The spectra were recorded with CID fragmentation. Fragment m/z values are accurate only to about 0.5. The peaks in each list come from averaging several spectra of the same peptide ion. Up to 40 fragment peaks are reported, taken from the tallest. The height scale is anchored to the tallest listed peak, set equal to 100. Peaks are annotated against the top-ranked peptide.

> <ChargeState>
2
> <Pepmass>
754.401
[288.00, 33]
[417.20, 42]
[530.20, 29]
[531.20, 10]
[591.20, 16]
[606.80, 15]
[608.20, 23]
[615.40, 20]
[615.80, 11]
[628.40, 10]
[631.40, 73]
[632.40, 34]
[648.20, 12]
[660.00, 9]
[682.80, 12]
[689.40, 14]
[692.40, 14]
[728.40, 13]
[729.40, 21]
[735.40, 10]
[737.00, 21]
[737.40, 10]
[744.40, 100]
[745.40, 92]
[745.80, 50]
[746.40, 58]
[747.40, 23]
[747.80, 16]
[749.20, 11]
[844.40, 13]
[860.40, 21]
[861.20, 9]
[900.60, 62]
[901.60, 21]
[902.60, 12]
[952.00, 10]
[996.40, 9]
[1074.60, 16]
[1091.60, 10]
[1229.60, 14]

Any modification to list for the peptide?
The answer is no.

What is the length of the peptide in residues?
13 residues.

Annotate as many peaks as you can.
y2 (288.00), y3 (417.20), y4 (530.20), y4 iso1 (531.20), b5-17 (591.20), b5 (608.20), y11^2 (615.40), y5 (631.40), y5 iso1 (632.40), b6-17 (648.20), y6 (744.40), parent-18^2 (745.80), b8-17 (860.40), y8 (900.60), y8 iso1 (901.60), b10-17 (1074.60), b10 (1091.60), y11 (1229.60)

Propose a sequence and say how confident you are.
* MFSNQGVLTLEIR | 99%

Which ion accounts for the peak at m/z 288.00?
Identity of m/z 288.00: y2 - the last 2 residues (IR), charge 1+.